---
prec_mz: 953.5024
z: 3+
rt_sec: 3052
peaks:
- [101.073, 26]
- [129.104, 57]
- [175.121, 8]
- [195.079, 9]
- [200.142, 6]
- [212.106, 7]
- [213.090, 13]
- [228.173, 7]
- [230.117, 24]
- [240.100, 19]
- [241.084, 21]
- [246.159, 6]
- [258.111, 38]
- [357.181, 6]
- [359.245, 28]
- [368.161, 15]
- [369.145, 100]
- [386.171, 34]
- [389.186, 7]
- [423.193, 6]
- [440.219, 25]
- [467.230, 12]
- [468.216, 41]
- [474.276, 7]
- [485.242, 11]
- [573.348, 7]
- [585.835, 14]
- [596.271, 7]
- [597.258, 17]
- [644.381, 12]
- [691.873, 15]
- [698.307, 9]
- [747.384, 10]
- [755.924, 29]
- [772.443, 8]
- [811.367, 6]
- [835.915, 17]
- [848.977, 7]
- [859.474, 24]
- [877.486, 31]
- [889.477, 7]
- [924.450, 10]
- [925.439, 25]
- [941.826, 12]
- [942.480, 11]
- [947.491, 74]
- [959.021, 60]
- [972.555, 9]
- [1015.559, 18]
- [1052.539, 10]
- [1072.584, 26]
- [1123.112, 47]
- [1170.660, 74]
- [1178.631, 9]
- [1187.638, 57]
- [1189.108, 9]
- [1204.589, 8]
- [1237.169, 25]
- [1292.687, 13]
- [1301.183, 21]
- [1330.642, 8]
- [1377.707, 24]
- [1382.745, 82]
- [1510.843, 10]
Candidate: QEQVETNIYGSVKPDPTLSQAVDIAR (confidence 0.99)
Modified residues: none
Molecular formula: C123H200N34O44
Theoretical neutral mass: 2857.4458 Da
Mass error: +13.8 ppm
Bonds covered: 21 of 25
Protein match: Aldehyde-alcohol dehydrogenase (adhE, A0AB35G039)
Position in protein: 528-553
Species: Leuconostoc gelidum
Order not fixed by the main ion series: Q1-E2, S11-V12, P14-D15, P16-T17
Fragment assignments: 101.073 is a1 | 175.121 is y1 | 213.090 is PD internal | 228.173 is VK internal | 230.117 is a2 | 240.100 is b2-H2O | 241.084 is b2-NH3 | 246.159 is y2 | 258.111 is b2 | 357.181 is EQV internal | 359.245 is y3 | 368.161 is b3-H2O | 369.145 is b3-NH3 | 386.171 is b3 | 467.230 is b4-H2O | 468.216 is b4-NH3 | 474.276 is y4 | 485.242 is b4 | 573.348 is y5 | 585.835 is y11(2+) | 596.271 is b5-H2O | 597.258 is b5-NH3 | 644.381 is y6 | 691.873 is y13(2+) | 698.307 is b6-NH3 | 755.924 is y14(2+) | 772.443 is y7 | 811.367 is b7-H2O | 835.915 is b15-H2O(2+) | 848.977 is y16(2+) | 859.474 is y8 | 877.486 is y17(2+) | 924.450 is b8-H2O | 925.439 is b8-NH3 | 947.491 is prec-H2O(3+) | 959.021 is y18(2+) | 972.555 is y9 | 1015.559 is y19(2+) | 1072.584 is y20(2+) | 1123.112 is y21(2+) | 1170.660 is y11 | 1178.631 is y22-H2O(2+) | 1187.638 is y22(2+) | 1237.169 is y23(2+) | 1292.687 is y24-NH3(2+) | 1330.642 is b12-H2O | 1382.745 is y13 | 1510.843 is y14

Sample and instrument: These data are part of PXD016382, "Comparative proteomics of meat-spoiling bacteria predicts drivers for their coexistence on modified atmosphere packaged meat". Conditions of this sample: material: bacterial cells; medium: meat simulation medium; time: exponential growth phase. Peptides were produced with trypsin as the protease. Measured on Q Exactive HF-X (HCD).